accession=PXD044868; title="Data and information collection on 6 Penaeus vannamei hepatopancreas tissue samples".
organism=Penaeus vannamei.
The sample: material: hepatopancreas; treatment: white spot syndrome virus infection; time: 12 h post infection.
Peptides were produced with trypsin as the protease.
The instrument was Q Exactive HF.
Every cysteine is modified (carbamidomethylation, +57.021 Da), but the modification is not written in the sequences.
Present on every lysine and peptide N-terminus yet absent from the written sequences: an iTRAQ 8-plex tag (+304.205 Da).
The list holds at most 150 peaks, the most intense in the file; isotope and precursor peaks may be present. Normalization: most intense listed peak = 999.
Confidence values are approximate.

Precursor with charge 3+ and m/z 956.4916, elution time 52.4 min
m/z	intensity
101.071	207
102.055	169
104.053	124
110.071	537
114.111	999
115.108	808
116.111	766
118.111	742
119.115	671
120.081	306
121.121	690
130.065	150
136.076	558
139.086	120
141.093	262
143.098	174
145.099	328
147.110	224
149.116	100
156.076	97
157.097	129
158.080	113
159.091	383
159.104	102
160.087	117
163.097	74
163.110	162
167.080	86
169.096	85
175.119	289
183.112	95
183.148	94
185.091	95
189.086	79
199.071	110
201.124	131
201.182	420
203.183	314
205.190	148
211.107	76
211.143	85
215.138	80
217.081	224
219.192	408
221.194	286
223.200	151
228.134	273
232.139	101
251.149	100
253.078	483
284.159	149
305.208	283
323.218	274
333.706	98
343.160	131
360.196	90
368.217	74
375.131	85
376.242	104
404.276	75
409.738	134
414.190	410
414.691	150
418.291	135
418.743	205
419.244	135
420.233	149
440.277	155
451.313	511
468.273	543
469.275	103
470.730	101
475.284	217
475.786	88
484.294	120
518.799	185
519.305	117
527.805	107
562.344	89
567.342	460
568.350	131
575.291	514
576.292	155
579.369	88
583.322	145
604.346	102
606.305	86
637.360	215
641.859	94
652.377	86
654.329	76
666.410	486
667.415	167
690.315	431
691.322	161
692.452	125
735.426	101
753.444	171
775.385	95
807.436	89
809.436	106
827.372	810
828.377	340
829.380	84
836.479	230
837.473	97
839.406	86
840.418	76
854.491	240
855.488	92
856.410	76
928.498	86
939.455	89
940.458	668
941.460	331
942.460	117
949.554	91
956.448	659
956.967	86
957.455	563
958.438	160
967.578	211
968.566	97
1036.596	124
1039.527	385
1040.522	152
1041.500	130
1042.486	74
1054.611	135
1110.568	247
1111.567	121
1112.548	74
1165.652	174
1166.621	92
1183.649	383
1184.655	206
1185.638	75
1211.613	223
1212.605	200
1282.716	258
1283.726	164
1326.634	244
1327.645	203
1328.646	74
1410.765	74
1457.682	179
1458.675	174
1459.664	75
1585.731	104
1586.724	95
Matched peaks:
114.11: reporter ion
827.37: y7
115.11: reporter ion
116.11: reporter ion
118.11: reporter ion
121.12: reporter ion
119.12: reporter ion
940.46: y8
136.08: immonium Y
468.27: b1
110.07: immonium H
575.29: y5
666.41: b3
567.34: b2
690.32: y6
414.19: y7^2
1039.53: y9
1183.65: b8
828.38: y7 isotope
941.46: y8 isotope
175.12: y1
228.13: int. VQ
1282.72: b9
1110.57: y10
1326.63: y12
854.49: b5
836.48: b5-H2O
217.08: int. SE
1211.61: y11
967.58: b6
101.07: immonium Q
1184.66: b8 isotope
1327.65: y12 isotope
1457.68: y13
1458.68: y13 isotope
1165.65: b8-H2O
753.44: b4
102.06: immonium E
667.42: b3 isotope
1283.73: b9 isotope
691.32: y6 isotope
440.28: a1
576.29: y5 isotope
1040.52: y9 isotope
414.69: y7^2 isotope
1054.61: b7
201.12: int. LS
568.35: b2 isotope
1036.60: b7-H2O
104.05: immonium M
1111.57: y10 isotope
942.46: y8 2nd isotope
199.07: int. SE-H2O
1585.73: y14
469.28: b1 isotope
470.73: y8^2
232.14: y2
735.43: b4-H2O
251.15: int. IH
1586.72: y14 isotope
183.11: int. LS-H2O
855.49: b5 isotope
949.55: b6-H2O
360.20: y3
606.31: y11^2
375.13: int. QMD
829.38: y7 2nd isotope
215.14: int. TL
189.09: int. ST
1328.65: y12 2nd isotope
1410.77: b10
Best hit: YVVSTLSEVQMDTAVIHDNTQGR
Chance of being right: 0.99
Could also be: none close
Modified residues: only the fixed ones; Molecular formula: C115[13C]7H199N34[15N]O42S; Monoisotopic mass: 2866.4438 Da; Mass error: +3.2 ppm; Intensity explained: 60%; Bond coverage: 21 of 22; From protein: Putative basement membrane-specific heparan sulfate proteoglycan core protein-like (C7M84_024879, A0A423TZT5); Position in protein: 68-90; Observed mass: 2866.453 Da